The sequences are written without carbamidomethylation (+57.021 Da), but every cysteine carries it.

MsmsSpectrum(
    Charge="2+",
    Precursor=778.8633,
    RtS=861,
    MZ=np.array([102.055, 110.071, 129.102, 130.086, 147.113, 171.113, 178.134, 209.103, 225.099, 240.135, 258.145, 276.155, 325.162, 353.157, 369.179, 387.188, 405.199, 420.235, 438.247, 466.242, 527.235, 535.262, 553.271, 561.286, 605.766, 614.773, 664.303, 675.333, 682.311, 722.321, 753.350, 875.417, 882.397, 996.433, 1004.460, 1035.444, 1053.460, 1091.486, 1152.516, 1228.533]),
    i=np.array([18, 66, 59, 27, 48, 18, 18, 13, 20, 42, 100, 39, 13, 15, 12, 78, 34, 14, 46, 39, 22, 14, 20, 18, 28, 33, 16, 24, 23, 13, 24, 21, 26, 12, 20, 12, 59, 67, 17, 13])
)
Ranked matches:
1. LGSAHSEAENGVEEK, 0.99
Calculated monoisotopic mass: 1555.7114 Da; Explained intensity: 95%; Backbone bonds with an ion: 14 of 14; Precursor neutral mass: 1555.712 Da
Interpreted peaks: b(3) (258.145), y(3)-H2O (387.188), y(10) (1091.486), imm(H) (110.071), b(11) (1053.460), y(1)-H2O (129.102), y(1) (147.113), a(5) (438.247), b(3)-H2O (240.135), y(2) (276.155), b(5) (466.242), y(3) (405.199), y(11) 2+ (614.773), y(11)-H2O 2+ (605.766), y(1)-NH3 (130.086), b(9) (882.397), b(8) (753.350), y(6) (675.333), b(7) (682.311), b(11) 2+ (527.235), y(8) (875.417), internal HS (225.099), y(9) (1004.460), b(6) (553.271), b(2) (171.113), y(5) (561.286), imm(E) (102.055), b(12) (1152.516), b(7)-H2O (664.303), internal GSAH (353.157), b(6)-H2O (535.262), y(11) (1228.533), internal AH (209.103), y(14) 2+ (722.321), b(10) (996.433), b(11)-H2O (1035.444)

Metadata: The sample: run type: standard. For these spectra the fragmentation method was HCD. The peptides are synthetic standards.